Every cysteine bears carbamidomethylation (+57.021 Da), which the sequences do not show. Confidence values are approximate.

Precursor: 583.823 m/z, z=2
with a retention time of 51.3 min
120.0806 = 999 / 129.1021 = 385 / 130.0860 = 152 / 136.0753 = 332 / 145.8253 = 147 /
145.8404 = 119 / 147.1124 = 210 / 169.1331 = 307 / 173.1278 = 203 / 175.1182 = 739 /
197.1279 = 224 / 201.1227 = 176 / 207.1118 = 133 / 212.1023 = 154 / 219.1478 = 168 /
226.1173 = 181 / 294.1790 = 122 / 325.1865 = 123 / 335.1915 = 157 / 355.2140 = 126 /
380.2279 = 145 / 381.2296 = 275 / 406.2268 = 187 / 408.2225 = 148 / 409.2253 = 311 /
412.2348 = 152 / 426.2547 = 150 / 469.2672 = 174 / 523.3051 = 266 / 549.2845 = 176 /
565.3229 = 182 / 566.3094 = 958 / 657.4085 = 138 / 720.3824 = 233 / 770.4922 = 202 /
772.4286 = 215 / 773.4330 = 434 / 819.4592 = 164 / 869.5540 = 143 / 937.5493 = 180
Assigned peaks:
ion	m/z
y1	147.11
y3	335.19
y4	406.23
y7	720.38
y8	819.46
b2	201.12
y1-H2O	129.10
y1-NH3	130.09
a2	173.13
imm(F)	120.08
Interpretation: ISFVNSIATSK
Match confidence: 99%
Runners-up: none found
Mods: none
Chemical formula: C52H87N13O17
Theoretical neutral mass: 1165.6343 Da
Explained intensity: 29%
Species: Mus musculus
Neutral mass: 1165.631 Da
Stretches of unproven order: I1-S2, N5-I7, T9-S10

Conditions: The specimen is from Mus musculus. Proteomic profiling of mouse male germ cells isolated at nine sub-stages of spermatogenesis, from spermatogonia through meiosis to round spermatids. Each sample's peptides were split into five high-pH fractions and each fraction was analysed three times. Experimental condition: material: male germ cells; fraction: fraction 5. Proteins were digested with trypsin. Instrument: Q Exactive HF; fragmentation: HCD.